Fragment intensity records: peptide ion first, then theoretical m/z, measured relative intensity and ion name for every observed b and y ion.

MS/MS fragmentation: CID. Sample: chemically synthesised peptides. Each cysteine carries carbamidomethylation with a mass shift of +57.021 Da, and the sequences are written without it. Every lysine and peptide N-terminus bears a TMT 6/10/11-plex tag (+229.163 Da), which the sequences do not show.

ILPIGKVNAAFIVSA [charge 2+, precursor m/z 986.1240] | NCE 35
add_peak(343.2543, 500) (b1)
add_peak(456.3383, 1000) (b2)
add_peak(590.4151, 188) (b7^2)
add_peak(647.4366, 562) (b8^2)
add_peak(666.4752, 188) (b4)
add_peak(682.9551, 812) (b9^2)
add_peak(723.4966, 62) (b5)
add_peak(792.4250, 62) (y8)
add_peak(815.0005, 188) (y14^2)
add_peak(848.5499, 250) (b12^2)
add_peak(891.4935, 125) (y9)
add_peak(898.0841, 875) (b13^2)
add_peak(941.6002, 625) (b14^2)
add_peak(1080.7545, 125) (b6)
add_peak(1179.8229, 188) (b7)
add_peak(1293.8658, 125) (b8)
add_peak(1305.7728, 250) (y11)
add_peak(1364.9030, 125) (b9)
add_peak(1515.9097, 875) (y13)
add_peak(1628.9937, 250) (y14)

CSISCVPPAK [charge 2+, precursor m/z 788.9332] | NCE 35
add_peak(376.2757, 90) (y1)
add_peak(390.2009, 50) (b1)
add_peak(447.3128, 40) (y2)
add_peak(477.2329, 70) (b2)
add_peak(544.3656, 110) (y3)
add_peak(590.3170, 90) (b3)
add_peak(641.4184, 1000) (y4)
add_peak(677.3490, 60) (b4)
add_peak(740.4868, 80) (y5)
add_peak(837.3796, 260) (b5)
add_peak(900.5175, 30) (y6)
add_peak(936.4481, 500) (b6)
add_peak(987.5494, 120) (y7)
add_peak(1033.5009, 20) (b7)
add_peak(1100.6335, 20) (y8)
add_peak(1187.6655, 50) (y9)
add_peak(1201.5907, 40) (b9)

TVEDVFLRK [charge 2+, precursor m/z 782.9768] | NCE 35
add_peak(331.2179, 260) (b1)
add_peak(376.2757, 380) (y1)
add_peak(396.7683, 10) (y4^2)
add_peak(430.2863, 80) (b2)
add_peak(446.3025, 280) (y5^2)
add_peak(503.8160, 190) (y6^2)
add_peak(532.3768, 60) (y2)
add_peak(559.3289, 170) (b3)
add_peak(568.3373, 20) (y7^2)
add_peak(595.3425, 120) (b8^2)
add_peak(617.8715, 50) (y8^2)
add_peak(645.4609, 60) (y3)
add_peak(674.3558, 1000) (b4)
add_peak(773.4243, 770) (b5)
add_peak(792.5293, 80) (y4)
add_peak(891.5977, 850) (y5)
add_peak(920.4927, 90) (b6)
add_peak(1006.6247, 220) (y6)
add_peak(1033.5768, 80) (b7)
add_peak(1135.6672, 150) (y7)
add_peak(1189.6779, 220) (b8)
add_peak(1234.7357, 300) (y8)

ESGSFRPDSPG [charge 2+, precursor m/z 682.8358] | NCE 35
add_peak(359.2128, 20) (b1)
add_peak(447.2375, 50) (b6^2)
add_peak(472.2038, 10) (y5)
add_peak(553.2774, 1000) (b8^2)
add_peak(590.2983, 20) (b4)
add_peak(596.7935, 150) (b9^2)
add_peak(628.3049, 10) (y6)
add_peak(645.3198, 50) (b10^2)
add_peak(737.3668, 20) (b5)
add_peak(893.4678, 20) (b6)
add_peak(919.4268, 10) (y9)
add_peak(1006.4589, 30) (y10)

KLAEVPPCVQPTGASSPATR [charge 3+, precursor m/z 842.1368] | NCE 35
add_peak(345.1825, 10) (y7^2)
add_peak(350.7597, 20) (b2^2)
add_peak(386.2783, 50) (b3^2)
add_peak(444.2565, 40) (y4)
add_peak(450.7996, 190) (b4^2)
add_peak(472.7434, 60) (y10^2)
add_peak(500.3338, 400) (b5^2)
add_peak(531.2885, 40) (y5)
add_peak(548.8602, 200) (b6^2)
add_peak(586.3069, 10) (y12^2)
add_peak(587.4281, 20) (b1)
add_peak(597.3865, 10) (b7^2)
add_peak(618.3206, 80) (y6)
add_peak(666.3223, 20) (y13^2)
add_peak(677.4019, 150) (b8^2)
add_peak(689.3577, 20) (y7)
add_peak(700.5121, 30) (b2)
add_peak(714.8486, 70) (y14^2)
add_peak(726.9361, 240) (b9^2)
add_peak(746.3792, 100) (y8)
add_peak(763.3750, 1000) (y15^2)
add_peak(771.5493, 40) (b3)
add_peak(790.9654, 430) (b10^2)
add_peak(812.9092, 50) (y16^2)
add_peak(847.4268, 50) (y9)
add_peak(877.4305, 20) (y17^2)
add_peak(890.0156, 40) (b12^2)
add_peak(900.5919, 140) (b4)
add_peak(918.5263, 20) (b13^2)
add_peak(944.4796, 570) (y10)
add_peak(954.0449, 50) (b14^2)
add_peak(997.5609, 20) (b15^2)
add_peak(999.6603, 770) (b5)
add_peak(1041.0769, 20) (b16^2)
add_peak(1072.5382, 130) (y11)
add_peak(1089.6033, 10) (b17^2)
add_peak(1096.7130, 20) (b6)
add_peak(1125.1218, 20) (b18^2)
add_peak(1171.6066, 60) (y12)
add_peak(1175.6456, 30) (b19^2)
add_peak(1331.6372, 20) (y13)
add_peak(1353.7965, 20) (b8)
add_peak(1428.6899, 90) (y14)
add_peak(1452.8649, 40) (b9)
add_peak(1525.7428, 170) (y15)
add_peak(1580.9235, 50) (b10)
add_peak(1624.8112, 10) (y16)